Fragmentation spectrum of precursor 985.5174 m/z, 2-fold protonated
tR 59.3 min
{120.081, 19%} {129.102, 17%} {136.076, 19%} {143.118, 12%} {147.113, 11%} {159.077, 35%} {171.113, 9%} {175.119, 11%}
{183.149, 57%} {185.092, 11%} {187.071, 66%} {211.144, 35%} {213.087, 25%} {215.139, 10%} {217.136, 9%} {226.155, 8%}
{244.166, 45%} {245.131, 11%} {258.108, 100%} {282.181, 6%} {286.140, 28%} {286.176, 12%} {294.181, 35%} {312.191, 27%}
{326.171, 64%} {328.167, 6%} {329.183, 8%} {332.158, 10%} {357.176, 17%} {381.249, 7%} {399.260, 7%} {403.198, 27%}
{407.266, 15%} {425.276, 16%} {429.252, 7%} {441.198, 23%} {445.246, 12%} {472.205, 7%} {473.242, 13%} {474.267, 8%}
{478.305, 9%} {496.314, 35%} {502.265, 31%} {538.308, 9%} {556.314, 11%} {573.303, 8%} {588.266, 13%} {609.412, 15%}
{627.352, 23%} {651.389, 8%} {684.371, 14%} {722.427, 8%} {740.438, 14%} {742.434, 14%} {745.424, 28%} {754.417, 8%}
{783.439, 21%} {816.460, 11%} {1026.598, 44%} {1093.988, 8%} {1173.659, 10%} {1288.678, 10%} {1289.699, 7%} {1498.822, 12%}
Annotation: 258.108 = b3, 187.071 = b2, 326.171 = internal-DPI, 244.166 = y2, 1026.598 = y10, 159.077 = a2, 502.265 = internal-PAYAV, 745.424 = y7, 286.140 = internal-AVD, 403.198 = internal-APAY, 441.198 = internal-DPID, 136.076 = Imm-Y, 120.081 = Imm-F, 129.102 = y1-H2O, 357.176 = b4, 473.242 = internal-PIDF, 1498.822 = y14, 147.113 = y1, 816.460 = y8, 332.158 = internal-PAY, 1173.659 = y11, 329.183 = a4, 226.155 = y2-H2O, 472.205 = b5, 429.252 = internal-FPLA, 282.181 = internal-PLA
Leading candidate: DAAVDPIDFPLAPAYAVPK
Est. probability: 99%
Mods: none
Precursor error: +0.3 ppm
Cleavages seen: 10 of 18
Cleavage: one end was not made by the enzyme
Order taken from the database: D1-A2, P6-D8, P10-L11, P13-V17

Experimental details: Organism(s): Mus musculus. Experimental condition: material: kidney mitochondrial membranes; genotype: wild type; health: healthy; time: age 4-5 weeks. Enzyme: trypsin. These are HCD spectra acquired on Q Exactive HF.